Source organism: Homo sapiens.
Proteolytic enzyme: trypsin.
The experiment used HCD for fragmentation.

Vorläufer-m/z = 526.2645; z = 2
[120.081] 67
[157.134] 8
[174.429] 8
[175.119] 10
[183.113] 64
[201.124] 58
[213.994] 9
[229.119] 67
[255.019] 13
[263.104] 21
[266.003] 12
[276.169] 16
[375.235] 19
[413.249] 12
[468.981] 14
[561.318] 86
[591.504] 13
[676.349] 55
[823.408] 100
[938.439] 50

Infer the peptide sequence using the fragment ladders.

For the precursor at m/z 526.2645 in charge state 2+, the neutral mass is 1050.514 Da.

With water plus a proton (19.018) as the starting point, the y ladder from the C-terminus reads:
y1 175.119: +156.101 = R
y2 276.169: +101.050 = T
y3 375.235: +99.066 = V
y4 561.318: +186.083 = W
y5 676.349: +115.031 = a gap consistent with D
y6 823.408: +147.059 = F
y7 938.439: +115.031 = D
Delta (MH+ - last y): 113.08 = L/I

The steps fix LDF[115.031]WVTR, where a mass stands for residues that they leave open. Each L may be isoleucine.

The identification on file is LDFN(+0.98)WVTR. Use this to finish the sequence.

115.031: N(+0.98), 115.027 by calculation
Its calculated mass is 1050.513 Da, and the precursor gives 1050.514.

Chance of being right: 99%
Peak annotations: 175.119 [y1], 276.169 [y2], 375.235 [y3], 561.318 [y4], 676.349 [y5], 823.408 [y6], 938.439 [y7], 229.119 [b2], 201.124 [a2], 263.104 [int. DF], 120.081 [imm. F]